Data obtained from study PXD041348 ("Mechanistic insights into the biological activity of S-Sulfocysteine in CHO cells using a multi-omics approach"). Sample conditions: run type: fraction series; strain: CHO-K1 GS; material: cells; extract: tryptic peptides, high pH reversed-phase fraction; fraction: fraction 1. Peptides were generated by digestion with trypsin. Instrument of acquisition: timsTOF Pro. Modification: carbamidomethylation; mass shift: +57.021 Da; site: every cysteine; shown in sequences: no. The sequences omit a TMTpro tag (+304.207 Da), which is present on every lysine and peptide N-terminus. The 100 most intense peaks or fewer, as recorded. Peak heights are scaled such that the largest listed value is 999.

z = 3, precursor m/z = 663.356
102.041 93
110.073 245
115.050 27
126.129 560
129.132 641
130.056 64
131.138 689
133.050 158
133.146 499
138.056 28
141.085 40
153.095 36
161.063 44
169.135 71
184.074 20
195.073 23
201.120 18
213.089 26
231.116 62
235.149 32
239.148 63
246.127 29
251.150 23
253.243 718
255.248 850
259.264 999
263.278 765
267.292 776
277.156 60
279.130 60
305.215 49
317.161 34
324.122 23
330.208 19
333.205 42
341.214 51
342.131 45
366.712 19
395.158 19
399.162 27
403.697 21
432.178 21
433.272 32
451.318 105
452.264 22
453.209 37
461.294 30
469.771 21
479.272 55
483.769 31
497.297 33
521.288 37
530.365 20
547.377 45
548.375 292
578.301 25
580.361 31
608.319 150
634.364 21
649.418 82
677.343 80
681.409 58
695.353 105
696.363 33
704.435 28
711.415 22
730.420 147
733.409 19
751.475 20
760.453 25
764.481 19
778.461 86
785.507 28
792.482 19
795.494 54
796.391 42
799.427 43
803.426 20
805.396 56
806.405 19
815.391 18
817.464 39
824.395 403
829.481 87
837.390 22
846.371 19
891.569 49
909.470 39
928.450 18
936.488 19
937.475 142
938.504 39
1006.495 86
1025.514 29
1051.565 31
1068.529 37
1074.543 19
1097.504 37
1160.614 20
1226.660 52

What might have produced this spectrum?
1. SSESELCIETPK - confident, 99%

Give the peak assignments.
126.13 reporter ion, 129.13 reporter ion, 131.14 reporter ion, 133.15 reporter ion, 305.22 tag ion, 451.32 y1, 479.27 b2, 548.38 y2, 608.32 b3, 649.42 y3, 677.34 b4-H2O, 695.35 b4, 760.45 y4-H2O, 778.46 y4, 824.40 b5, 937.48 b6, 1051.57 y6, 1097.50 b7

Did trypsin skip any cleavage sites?
Zero missed sites.

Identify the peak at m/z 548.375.
The peak at m/z 548.375 is assigned to y2, which represents the last 2 residues (PK), charge 1+.

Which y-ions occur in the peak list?
y1, y2, y3, y4 and y6.

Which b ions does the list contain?
b2, b3, b4, b5, b6 and b7.